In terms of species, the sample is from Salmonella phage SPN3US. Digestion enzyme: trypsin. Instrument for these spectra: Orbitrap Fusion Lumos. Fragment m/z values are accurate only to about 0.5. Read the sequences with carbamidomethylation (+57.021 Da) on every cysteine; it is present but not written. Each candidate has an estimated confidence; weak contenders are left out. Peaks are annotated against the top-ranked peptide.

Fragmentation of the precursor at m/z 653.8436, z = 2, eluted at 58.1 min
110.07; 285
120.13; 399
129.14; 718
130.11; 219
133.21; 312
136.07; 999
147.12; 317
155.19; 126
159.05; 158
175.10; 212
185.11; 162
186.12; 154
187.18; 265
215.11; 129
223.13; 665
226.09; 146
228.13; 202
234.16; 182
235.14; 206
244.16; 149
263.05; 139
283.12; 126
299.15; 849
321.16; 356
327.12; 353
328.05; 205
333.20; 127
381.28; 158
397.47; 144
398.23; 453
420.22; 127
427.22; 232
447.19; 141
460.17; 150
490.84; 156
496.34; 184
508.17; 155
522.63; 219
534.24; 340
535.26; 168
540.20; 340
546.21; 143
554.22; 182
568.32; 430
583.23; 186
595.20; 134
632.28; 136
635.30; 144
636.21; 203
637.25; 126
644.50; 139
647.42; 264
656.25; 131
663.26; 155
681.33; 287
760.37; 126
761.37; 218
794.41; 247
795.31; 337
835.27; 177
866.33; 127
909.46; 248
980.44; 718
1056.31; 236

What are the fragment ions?
a2 299.15, y1-18 129.14, y9 980.44, y3 398.23, y5 568.32, b2 327.12, y1 147.12, y6 681.33, imm. H 110.07, y8 or b8 909.46, y7 794.41, y9^2 490.84, y2-17 244.16

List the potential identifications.
YYADLLGLHNK (prob. 99%)

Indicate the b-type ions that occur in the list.
b2.

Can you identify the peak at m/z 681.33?
The identity of the m/z 681.33 peak is y6: the last 6 residues (LGLHNK), charge 1+.